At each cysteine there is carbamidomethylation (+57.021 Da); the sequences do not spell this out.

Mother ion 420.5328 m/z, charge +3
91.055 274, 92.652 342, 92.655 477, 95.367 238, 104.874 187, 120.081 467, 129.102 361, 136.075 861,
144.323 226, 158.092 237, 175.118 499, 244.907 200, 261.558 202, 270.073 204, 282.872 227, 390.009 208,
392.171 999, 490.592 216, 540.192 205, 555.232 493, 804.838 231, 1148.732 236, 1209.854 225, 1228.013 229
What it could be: {"KYNESFVGCR": 0.60, "something else": 0.40}
Precursor neutral mass: 1258.577 Da
Marked peaks:
120.081 imm. F
136.075 imm. Y
158.092 y1-NH3
175.118 y1
392.171 y3

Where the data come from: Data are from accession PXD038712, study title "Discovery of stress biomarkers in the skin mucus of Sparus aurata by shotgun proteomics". Sampled organism(s): Sparus aurata. Digestion was done with trypsin. The instrument used was Q Exactive.